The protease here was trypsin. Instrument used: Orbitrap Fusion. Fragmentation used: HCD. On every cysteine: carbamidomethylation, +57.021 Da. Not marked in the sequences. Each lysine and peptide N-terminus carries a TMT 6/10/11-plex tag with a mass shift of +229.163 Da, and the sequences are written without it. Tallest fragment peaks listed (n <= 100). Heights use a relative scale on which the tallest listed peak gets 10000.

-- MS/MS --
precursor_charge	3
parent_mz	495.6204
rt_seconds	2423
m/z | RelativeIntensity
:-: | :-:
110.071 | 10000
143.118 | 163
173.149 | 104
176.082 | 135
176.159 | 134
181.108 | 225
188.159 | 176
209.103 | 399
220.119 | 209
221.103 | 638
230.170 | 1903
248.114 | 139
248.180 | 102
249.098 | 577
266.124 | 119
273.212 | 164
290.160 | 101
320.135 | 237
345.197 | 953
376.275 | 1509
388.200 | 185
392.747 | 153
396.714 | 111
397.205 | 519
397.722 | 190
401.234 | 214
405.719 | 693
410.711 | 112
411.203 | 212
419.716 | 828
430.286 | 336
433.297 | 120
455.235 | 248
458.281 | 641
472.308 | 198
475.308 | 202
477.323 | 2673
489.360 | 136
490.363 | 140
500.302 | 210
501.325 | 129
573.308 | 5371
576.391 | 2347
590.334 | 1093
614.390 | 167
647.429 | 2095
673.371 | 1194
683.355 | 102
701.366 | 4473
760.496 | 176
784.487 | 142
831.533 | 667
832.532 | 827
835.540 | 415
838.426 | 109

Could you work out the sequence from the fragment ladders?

The precursor appears at m/z 495.6204 with charge 3+; its neutral mass is 1483.839 Da.

y series, read from the C-terminus, starting from water plus a proton (19.018):
y1 376.275: +357.257 = K(+229.16)
y2 477.323: +101.048 = T
y3 576.391: +99.068 = V
y4 647.429: +71.038 = A
y5 784.487: +137.058 = H
From the end of the y ladder to the whole peptide (MH+): 700.36 = a gap of unknown composition

In the b series, reading runs from the N-terminus and begins at a proton (1.007):
b1 345.197: +344.190 = D with the terminal +229.16
b2 458.281: +113.084 = L/I
b3 573.308: +115.027 = D
b4 701.366: +128.058 = Q
b5 838.426: +137.060 = H

Record: peptide DIDQHAVTK, matched; mass 1483.840 Da, calculated. Note that the steps do not separate L from I.

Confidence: very high
Matched peaks: 376.275 (y1); 477.323 (y2); 576.391 (y3); 647.429 (y4); 784.487 (y5); 392.747 (y5²⁺); 345.197 (b1); 458.281 (b2); 573.308 (b3); 701.366 (b4); 838.426 (b5); 419.716 (b5²⁺); 455.235 (b6²⁺); 683.355 (b4-H2O); 410.711 (b5-H2O²⁺); 411.203 (b5-NH3²⁺); 430.286 (a2); 673.371 (a4); 181.108 (int. HA-CO); 209.103 (int. HA); 266.124 (int. QH); 110.071 (immonium H); 230.170 (whole tag)